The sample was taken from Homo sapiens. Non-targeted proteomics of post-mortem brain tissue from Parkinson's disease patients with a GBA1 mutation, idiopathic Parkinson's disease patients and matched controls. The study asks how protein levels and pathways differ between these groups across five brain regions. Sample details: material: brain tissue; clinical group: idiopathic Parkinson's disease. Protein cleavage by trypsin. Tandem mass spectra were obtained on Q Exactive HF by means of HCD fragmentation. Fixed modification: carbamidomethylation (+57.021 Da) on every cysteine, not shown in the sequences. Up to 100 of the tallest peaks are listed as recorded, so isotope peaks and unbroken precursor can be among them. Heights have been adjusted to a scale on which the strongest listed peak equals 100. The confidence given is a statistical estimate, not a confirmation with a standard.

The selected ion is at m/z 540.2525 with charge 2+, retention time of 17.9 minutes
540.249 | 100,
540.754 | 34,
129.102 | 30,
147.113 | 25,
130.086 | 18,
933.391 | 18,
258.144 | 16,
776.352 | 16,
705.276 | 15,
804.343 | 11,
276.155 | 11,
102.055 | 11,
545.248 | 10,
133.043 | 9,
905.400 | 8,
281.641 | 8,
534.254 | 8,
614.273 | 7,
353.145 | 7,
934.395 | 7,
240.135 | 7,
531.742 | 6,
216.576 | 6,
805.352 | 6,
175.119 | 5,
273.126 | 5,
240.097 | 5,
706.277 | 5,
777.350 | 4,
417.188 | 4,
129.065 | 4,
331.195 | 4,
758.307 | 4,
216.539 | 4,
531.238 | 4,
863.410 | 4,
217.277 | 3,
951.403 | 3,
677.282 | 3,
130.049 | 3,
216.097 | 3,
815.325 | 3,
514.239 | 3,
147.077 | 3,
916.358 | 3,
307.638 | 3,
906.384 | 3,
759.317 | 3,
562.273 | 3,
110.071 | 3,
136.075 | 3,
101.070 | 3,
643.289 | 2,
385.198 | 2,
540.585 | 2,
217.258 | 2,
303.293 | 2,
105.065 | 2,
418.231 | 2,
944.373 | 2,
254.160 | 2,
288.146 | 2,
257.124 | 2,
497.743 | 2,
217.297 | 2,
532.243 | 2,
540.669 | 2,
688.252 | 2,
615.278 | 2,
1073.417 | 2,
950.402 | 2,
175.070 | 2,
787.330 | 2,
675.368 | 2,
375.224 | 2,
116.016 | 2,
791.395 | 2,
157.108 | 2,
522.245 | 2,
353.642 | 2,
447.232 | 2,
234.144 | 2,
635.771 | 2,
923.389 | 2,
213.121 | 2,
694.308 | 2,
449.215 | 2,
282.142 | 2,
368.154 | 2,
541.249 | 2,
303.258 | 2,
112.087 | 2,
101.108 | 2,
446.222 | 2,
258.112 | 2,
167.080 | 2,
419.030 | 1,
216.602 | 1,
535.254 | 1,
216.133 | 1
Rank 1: RMEQCVEK (prob. 99%)
Modified residues: only the fixed ones
Monoisotopic mass: 1078.4900 Da
Error: +0.5 ppm
Explained intensity: 70%
Cleavages seen: 7 of 7
Source protein: Ras-related protein Rab-27B (RAB27B, O00194)
Position in protein: 184-191
Measured neutral mass: 1078.490 Da
Stretches of unproven order: none
Matched peaks:
- 147.11: y1
- 276.16: y2
- 375.22: y3
- 923.39: y7
- 288.15: b2
- 417.19: b3
- 545.25: b4
- 273.13: b4++
- 705.28: b5
- 353.15: b5++
- 804.34: b6
- 933.39: b7
- 129.10: y1-H2O
- 130.09: y1-NH3
- 258.14: y2-H2O
- 905.40: y7-H2O
- 906.38: y7-NH3
- 688.25: b5-NH3
- 787.33: b6-NH3
- 916.36: b7-NH3
- 677.28: a5
- 776.35: a6
- 531.24: p-H2O++
- 531.74: p-NH3++
- 540.25: p++
- 101.07: Imm-Q
- 101.11: Imm-K
- 102.06: Imm-E
- 112.09: Imm-R-NH3
- 133.04: Imm-C(cam)
- 532.24: p-NH3++ 13C
- 540.75: p++ 13C
- 706.28: b5 13C
- 777.35: a6 13C
- 805.35: b6 13C
- 934.40: b7 13C
Probable co-eluting peptide: RPMEEDGEEKSPSK (3+), giving y2 234.14, b2 254.16, y3 331.20, b3 385.20, b4 514.24, y6 675.37, b6 758.31, b8 944.37, b9 1073.42